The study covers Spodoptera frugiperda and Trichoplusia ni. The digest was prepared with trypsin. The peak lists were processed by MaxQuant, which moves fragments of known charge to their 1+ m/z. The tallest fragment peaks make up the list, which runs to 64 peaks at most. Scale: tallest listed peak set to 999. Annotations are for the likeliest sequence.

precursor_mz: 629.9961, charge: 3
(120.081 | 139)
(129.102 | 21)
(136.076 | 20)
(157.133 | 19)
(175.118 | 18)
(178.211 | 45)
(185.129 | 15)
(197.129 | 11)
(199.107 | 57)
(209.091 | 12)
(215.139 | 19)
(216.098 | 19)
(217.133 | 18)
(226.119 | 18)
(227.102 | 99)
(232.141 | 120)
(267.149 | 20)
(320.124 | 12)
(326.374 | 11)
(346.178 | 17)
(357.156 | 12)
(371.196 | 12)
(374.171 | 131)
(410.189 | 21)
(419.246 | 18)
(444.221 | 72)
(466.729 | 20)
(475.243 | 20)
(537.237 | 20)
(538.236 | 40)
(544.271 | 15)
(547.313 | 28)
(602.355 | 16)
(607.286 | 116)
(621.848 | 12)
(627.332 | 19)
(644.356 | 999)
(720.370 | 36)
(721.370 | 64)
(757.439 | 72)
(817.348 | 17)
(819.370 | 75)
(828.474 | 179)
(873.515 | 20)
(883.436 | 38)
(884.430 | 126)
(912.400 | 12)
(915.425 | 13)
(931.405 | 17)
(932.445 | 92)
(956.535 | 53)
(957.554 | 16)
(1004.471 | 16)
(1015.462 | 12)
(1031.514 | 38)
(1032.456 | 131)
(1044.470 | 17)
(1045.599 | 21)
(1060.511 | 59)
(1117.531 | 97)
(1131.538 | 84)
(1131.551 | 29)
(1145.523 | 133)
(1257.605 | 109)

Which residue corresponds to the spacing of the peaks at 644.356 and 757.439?
A gap of 113.083 fits leucine or isoleucine (L/I), residue mass 113.084.

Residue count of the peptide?
It has 16 residues.

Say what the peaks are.
175.118: y1 +R
419.246: y3 +ML
644.356: y5 +PQ
757.439: y6 +I
828.474: y7 +A
956.535: y8 +Q
320.124: b3 +FGD
819.370: b7
410.189: b7^2
932.445: b8 +L
466.729: b8^2
1060.511: b9 +Q
1131.538: b10 +A
627.332: y5-17
915.425: b8-17
157.133: internal-AI-28
185.129: internal-AI
226.119: internal-PQ
357.156: internal-PQM
120.081: imm. F

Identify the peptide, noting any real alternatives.
1. FGDNKQELQAIPQMLR [99%]

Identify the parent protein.
Myosin-VIIa isoform X1 (LOC118273718, A0A9R0ENE9, Spodoptera frugiperda), residues 1999 to 2014 (other genes whose proteins hold it: 3).

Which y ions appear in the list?
y1, y3, y5, y6, y7 and y8.

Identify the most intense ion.
The signal at m/z 644.356 is annotated y5: the last 5 residues (PQMLR), charge 1+.